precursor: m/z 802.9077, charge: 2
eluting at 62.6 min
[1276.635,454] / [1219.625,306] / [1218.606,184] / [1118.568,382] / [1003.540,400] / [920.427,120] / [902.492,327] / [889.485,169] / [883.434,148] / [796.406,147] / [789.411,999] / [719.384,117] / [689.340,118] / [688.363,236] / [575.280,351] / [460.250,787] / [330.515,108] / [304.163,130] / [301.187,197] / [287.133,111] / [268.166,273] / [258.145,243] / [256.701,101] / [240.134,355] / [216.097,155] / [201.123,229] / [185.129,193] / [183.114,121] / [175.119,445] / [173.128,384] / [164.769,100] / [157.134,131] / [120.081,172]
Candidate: ISGAGTDTITIDGVER
ID confidence: confident
PTMs: none
Formula: C66H113N19O27
Theoretical neutral mass: 1603.8053 Da
Precursor mass error: -2.8 ppm
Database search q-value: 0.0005
Precursor neutral mass: 1603.801 Da
Fragment ions:
[1276.635,454] [y12+] / [1219.625,306] [y11+] / [1218.606,184] [n/a] / [1118.568,382] [y10+] / [1003.540,400] [y9+] / [920.427,120] [n/a] / [902.492,327] [y8+] / [889.485,169] [n/a] / [883.434,148] [n/a] / [796.406,147] [n/a] / [789.411,999] [y7+] / [719.384,117] [n/a] / [689.340,118] [n/a] / [688.363,236] [y6+] / [575.280,351] [y5+] / [460.250,787] [y4+] / [330.515,108] [n/a] / [304.163,130] [y2+] / [301.187,197] [n/a] / [287.133,111] [y2-NH3+] / [268.166,273] [n/a] / [258.145,243] [b3+] / [256.701,101] [n/a] / [240.134,355] [b3-H2O+] / [216.097,155] [int(SGA)] / [201.123,229] [b2+] / [185.129,193] [n/a] / [183.114,121] [b2-H2O+] / [175.119,445] [y1+] / [173.128,384] [a2+] / [164.769,100] [n/a] / [157.134,131] [n/a] / [120.081,172] [n/a]

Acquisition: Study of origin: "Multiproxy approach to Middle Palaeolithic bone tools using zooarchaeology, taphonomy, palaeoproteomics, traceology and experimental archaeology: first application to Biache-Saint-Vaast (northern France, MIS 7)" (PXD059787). Digestion was done with trypsin. The method of fragmentation was HCD.